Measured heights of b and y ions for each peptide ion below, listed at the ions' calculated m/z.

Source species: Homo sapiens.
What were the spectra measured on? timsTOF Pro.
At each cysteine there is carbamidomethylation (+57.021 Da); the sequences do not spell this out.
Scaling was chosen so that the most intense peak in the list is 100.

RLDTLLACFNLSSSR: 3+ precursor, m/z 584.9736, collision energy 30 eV
1267.646;100[y(11)+] 746.385;91[b(13)++] 436.215;90[y(4)+] 783.472;74[b(7)+] 599.351;66[b(5)+] 1090.571;66[b(9)+] 810.410;63[y(7)+] 712.435;54[b(6)+]
1041.478;53[y(9)+] 549.299;49[y(5)+] 663.342;45[y(6)+] 970.441;37[y(8)+]

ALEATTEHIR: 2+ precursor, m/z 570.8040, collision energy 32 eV
756.400;100[y(6)+] 956.480;84[y(8)+] 827.437;80[y(7)+] 425.262;41[y(3)+] 655.352;32[y(5)+] 554.305;17[y(4)+] 314.171;12[b(3)+] 385.208;11[b(4)+]
853.405;11[b(8)+] 288.203;11[y(2)+] 486.256;11[b(5)+] 966.489;8[b(9)+] 1069.564;7[y(9)+]

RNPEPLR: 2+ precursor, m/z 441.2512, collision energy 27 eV
611.351;100[y(5)+] 725.394;58[y(6)+] 594.299;55[b(5)+] 707.383;39[b(6)+] 497.247;35[b(4)+] 514.298;32[y(4)+] 385.256;6[y(3)+]

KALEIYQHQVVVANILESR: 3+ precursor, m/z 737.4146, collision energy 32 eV
901.510;100[y(8)+] 797.441;95[b(14)++] 556.298;79[b(9)++] 655.367;79[b(11)++] 704.901;76[b(12)++] 802.442;72[y(7)+] 492.269;68[b(8)++] 828.447;67[y(14)++]
1099.647;64[y(10)+] 682.886;59[y(12)++] 1000.579;59[y(9)+] 1041.571;56[y(18)++] 504.278;55[y(4)+] 983.531;51[b(8)+] 718.413;50[b(6)+] 740.420;50[b(13)++]
1006.052;48[y(17)++] 391.194;45[y(3)+] 605.833;44[b(10)++] 1018.562;41[b(18)++] 262.151;40[y(2)+] 975.046;40[b(17)++] 731.405;29[y(6)+] 1492.823;16[y(13)+]

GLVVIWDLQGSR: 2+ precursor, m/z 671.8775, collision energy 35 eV
974.505;100[y(8)+] 861.421;82[y(7)+] 270.181;59[b(3)+] 1172.642;49[y(10)+] 560.315;47[y(5)+] 783.440;41[b(7)+] 319.172;41[y(3)+] 447.231;33[y(4)+]
482.334;33[b(5)+] 369.250;33[b(4)+] 675.342;32[y(6)+] 1073.574;25[y(9)+] 668.413;9[b(6)+]

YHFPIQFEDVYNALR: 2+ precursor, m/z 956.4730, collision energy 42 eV
301.130;100[b(2)+] 850.442;64[y(7)+] 636.346;58[y(5)+] 1254.611;51[y(10)+] 448.198;38[b(3)+] 1367.695;29[y(11)+]

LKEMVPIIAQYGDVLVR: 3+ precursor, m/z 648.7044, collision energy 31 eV
562.331;100[b(10)++] 387.271;84[y(3)+] 658.388;74[y(6)+] 672.388;67[y(12)++] 811.475;55[b(7)+] 601.367;54[y(5)+] 821.452;48[y(7)+] 567.319;46[y(10)++]
601.338;44[b(5)+] 1246.715;42[y(11)+] 486.340;39[y(4)+] 1123.654;33[b(10)+] 698.391;28[b(6)+] 1020.547;21[y(9)+] 924.559;7[b(8)+] 949.510;6[y(8)+]

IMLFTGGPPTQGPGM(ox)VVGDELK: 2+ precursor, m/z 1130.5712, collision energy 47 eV
606.332;100[b(5)+] 1117.556;91[y(11)+] 1540.768;73[y(15)+] 1143.587;58[b(11)+] 720.375;51[b(7)+] 759.425;48[y(7)+] 505.284;43[b(4)+] 561.288;35[y(5)+]
358.216;9[b(3)+]